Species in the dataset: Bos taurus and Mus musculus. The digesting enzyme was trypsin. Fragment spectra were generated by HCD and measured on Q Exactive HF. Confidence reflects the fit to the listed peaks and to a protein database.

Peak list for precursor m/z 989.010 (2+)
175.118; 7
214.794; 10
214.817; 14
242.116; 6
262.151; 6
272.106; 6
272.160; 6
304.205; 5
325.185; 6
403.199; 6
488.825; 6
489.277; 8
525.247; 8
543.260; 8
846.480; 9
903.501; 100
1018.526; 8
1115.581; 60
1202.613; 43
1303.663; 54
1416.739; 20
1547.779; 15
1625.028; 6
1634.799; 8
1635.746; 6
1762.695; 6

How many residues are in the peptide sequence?
A total of 19 residues.

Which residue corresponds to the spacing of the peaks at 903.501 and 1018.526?
Gap of 115.025 observed, consistent with residue mass 115.027 for aspartate (D).

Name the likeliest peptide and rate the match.
LGTASMLTSPDGPFINLSR
Probability correct: 99%

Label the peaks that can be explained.
175.118 (y1 +R) | 262.151 (y2 +S) | 489.277 (y4 +NL) | 846.480 (y7 +PFI) | 903.501 (y8 +G) | 1018.526 (y9 +D) | 1115.581 (y10 +P) | 1202.613 (y11 +S) | 1303.663 (y12 +T) | 1416.739 (y13 +L) | 1547.779 (y14 +M) | 1634.799 (y15 +S) | 272.160 (b3 +LGT) | 325.185 (b4-H2O) | 543.260 (b6-H2O) | 403.199 (int(ASML))